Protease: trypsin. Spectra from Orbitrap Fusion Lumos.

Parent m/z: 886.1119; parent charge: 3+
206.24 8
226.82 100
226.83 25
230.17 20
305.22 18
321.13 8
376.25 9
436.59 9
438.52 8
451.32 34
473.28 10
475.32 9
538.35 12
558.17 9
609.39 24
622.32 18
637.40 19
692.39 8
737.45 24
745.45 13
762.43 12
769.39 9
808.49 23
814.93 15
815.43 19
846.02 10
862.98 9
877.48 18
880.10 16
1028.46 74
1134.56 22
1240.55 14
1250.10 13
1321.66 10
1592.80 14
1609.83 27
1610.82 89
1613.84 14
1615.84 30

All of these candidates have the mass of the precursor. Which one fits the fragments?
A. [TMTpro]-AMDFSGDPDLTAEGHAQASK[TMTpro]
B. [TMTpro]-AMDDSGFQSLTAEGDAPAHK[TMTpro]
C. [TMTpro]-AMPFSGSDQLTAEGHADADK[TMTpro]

The answer is A. The b and y ion matches total 12 for A, 5 for B and 2 for C.

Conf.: near certain
Ions assigned: 305.22 -> tag ion, 376.25 -> b1, 451.32 -> y1, 473.28 -> y6^2, 538.35 -> y2, 609.39 -> y3, 622.32 -> b3, 737.45 -> y4, 769.39 -> b4, 808.49 -> y5, 814.93 -> y13^2, 815.43 -> y13^2 M+1, 880.10 -> precursor-18^3, 1028.46 -> b7, 1240.55 -> b9